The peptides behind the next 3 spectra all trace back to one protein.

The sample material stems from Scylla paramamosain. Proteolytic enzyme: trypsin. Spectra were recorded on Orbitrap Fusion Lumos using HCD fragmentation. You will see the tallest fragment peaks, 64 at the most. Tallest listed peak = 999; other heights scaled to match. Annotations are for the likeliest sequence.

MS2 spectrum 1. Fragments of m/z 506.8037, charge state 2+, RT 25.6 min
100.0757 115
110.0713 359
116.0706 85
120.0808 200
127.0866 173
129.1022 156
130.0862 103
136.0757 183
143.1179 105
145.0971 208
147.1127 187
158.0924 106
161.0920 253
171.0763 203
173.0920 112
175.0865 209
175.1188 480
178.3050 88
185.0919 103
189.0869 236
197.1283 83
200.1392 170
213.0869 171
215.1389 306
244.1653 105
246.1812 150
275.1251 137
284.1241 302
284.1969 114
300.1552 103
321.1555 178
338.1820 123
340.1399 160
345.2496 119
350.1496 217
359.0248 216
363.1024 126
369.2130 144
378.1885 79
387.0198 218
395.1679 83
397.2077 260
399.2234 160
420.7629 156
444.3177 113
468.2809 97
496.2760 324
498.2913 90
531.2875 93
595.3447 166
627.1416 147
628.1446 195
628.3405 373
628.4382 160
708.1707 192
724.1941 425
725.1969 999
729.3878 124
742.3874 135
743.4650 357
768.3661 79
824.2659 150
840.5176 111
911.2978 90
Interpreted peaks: 147.1127 = y(1) +K, 246.1812 = y(2) +V, 345.2496 = y(3) +V, 444.3177 = y(4) +V, 628.4382 = y(6) +AI, 743.4650 = y(7) +D, 840.5176 = y(8) +P, 420.7629 = y(8)++, 173.0920 = b(2) +AT, 129.1022 = y(1)-H2O, 130.0862 = y(1)-NH3, 145.0971 = a(2), 498.2913 = precursor-NH3++
Candidate: ATPDAIVVVK
P(correct): 0.99

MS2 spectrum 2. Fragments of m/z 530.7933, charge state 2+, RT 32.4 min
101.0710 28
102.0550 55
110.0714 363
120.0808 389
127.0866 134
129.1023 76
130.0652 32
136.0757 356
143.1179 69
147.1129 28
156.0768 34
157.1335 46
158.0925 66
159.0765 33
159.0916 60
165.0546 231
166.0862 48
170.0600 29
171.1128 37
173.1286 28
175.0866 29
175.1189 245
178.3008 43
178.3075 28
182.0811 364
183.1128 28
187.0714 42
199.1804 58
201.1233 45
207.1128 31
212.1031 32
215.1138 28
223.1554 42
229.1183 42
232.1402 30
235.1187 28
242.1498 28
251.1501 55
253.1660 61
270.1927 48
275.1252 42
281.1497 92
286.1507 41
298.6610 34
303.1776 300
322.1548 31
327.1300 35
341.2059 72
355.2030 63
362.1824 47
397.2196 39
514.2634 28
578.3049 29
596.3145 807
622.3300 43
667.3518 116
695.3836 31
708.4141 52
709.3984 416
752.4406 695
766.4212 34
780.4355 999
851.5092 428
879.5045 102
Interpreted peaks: 182.0811 = y(1) +Y, 281.1497 = y(2) +V, 270.1927 = b(2) +LR, 596.3145 = b(6), 298.6610 = b(6)++, 709.3984 = b(7) +L, 355.2030 = b(7)++, 780.4355 = b(8) +A, 879.5045 = b(9) +V, 253.1660 = b(2)-NH3, 232.1402 = b(5)-H2O++, 578.3049 = b(6)-H2O, 752.4406 = a(8), 851.5092 = a(9), 143.1179 = int AV-CO, 171.1128 = int AV, 201.1233 = int DL-CO, 212.1031 = int GPG, 229.1183 = int DL, 327.1300 = int GPGD, 136.0757 = Y immonium
Candidate: LRGPGDLAVY
P(correct): 0.99

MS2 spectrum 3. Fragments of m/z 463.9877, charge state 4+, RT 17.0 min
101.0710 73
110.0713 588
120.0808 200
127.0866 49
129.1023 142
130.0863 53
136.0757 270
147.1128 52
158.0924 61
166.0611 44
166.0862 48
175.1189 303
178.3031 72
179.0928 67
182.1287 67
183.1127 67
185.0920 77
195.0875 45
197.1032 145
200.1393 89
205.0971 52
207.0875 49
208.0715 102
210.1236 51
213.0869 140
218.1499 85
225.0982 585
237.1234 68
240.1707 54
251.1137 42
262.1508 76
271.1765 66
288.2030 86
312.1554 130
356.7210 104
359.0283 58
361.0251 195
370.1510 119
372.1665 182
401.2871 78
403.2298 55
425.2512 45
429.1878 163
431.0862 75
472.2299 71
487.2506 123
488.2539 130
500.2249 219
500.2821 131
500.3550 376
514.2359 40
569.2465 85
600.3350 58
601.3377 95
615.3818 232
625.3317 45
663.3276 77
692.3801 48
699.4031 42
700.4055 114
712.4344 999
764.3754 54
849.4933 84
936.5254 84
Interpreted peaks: 175.1189 = y(1) +R, 288.2030 = y(2) +I, 401.2871 = y(3) +I, 500.3550 = y(4) +V, 615.3818 = y(5) +D, 712.4344 = y(6) +P, 356.7210 = y(6)++, 849.4933 = y(7) +H, 425.2512 = y(7)++, 936.5254 = y(8) +S, 225.0982 = b(2) +SH, 372.1665 = b(3) +F, 429.1878 = b(4) +G, 500.2249 = b(5) +A, 158.0924 = y(1)-NH3, 271.1765 = y(2)-NH3, 625.3317 = y(11)-NH3++, 207.0875 = b(2)-H2O, 569.2465 = b(6)-H2O, 197.1032 = a(2), 472.2299 = a(5), 185.0920 = int PD-CO, 205.0971 = int FG, 213.0869 = int PD, 312.1554 = int PDV, 101.0710 = Q immonium, 110.0713 = H immonium, 120.0808 = F immonium
Candidate: SHFGASQTTSHPDVIIR
P(correct): 0.99

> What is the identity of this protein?
Basement membrane-specific heparan sulfate proteoglycan core protein-like (O3P69_003489, A0AAW0UHW4).